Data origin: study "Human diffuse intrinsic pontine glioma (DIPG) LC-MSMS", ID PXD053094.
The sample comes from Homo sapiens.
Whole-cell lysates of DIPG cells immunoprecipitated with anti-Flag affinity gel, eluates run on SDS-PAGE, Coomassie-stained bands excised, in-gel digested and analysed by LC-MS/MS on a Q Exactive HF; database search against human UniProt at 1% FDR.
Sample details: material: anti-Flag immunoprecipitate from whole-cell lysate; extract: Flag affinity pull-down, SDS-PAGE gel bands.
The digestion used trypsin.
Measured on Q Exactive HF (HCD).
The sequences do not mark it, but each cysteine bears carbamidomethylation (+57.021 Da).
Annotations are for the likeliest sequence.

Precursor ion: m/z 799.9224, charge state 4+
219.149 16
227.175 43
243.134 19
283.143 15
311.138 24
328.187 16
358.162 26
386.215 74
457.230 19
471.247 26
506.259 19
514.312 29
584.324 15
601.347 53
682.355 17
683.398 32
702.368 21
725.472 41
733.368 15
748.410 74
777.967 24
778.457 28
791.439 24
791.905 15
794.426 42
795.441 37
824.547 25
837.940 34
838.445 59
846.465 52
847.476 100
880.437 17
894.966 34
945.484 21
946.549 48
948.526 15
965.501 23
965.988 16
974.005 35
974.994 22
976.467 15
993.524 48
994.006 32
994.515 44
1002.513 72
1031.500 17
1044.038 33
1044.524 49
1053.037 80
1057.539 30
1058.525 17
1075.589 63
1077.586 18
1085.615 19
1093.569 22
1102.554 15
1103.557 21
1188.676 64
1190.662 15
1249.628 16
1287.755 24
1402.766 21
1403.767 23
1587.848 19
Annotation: y3+ +PNR at 386.215, y4+ +K at 514.312, y5+ +S at 601.347, y6+ +F at 748.410, y7+ +V at 847.476, y8+ +V at 946.549, y9+ +E at 1075.589, y10+ +L at 1188.676, y11+ +V at 1287.755, y12+ +D at 1402.766, y14+ +GQ at 1587.848, y14++ at 794.426, y15++ +S at 837.940, y16++ +N at 894.966, y17++ +T at 945.484, y18++ +G at 974.005, y19++ +G at 1002.513, y20++ +T at 1053.037, y20+++ at 702.368, y21++ +V at 1102.554, b2+ +LL at 227.175, b4+ +ED at 471.247, b5+ +L at 584.324, b6+ +V at 683.398, b7+ +Y at 846.465, b8+ +F at 993.524, y18-NH3++ at 965.501, y19-NH3++ at 994.006, y20-H2O++ at 1044.038, y20-NH3++ at 1044.524, y21-H2O++ at 1093.569, int LE at 243.134, int YF-CO at 283.143, int YF at 311.138, int DLV at 328.187, int LED at 358.162, int EDLV at 457.230, y15++ M+1 at 838.445, y19-NH3++ M+1 at 994.515, y12+ M+1 at 1403.767
Rank 1: LLEDLVYFVTGGTNSGQDVLEVVFSKPNR
Est. probability: 0.99
PTMs: none
Monoisotopic mass: 3195.6452 Da
Precursor error: +4.8 ppm
Cleavages seen: 23 of 28
Source protein: Inositol 1,4,5-trisphosphate-gated calcium channel ITPR1 (ITPR1, Q14643)
Species: Homo sapiens
Precursor neutral mass: 3195.660 Da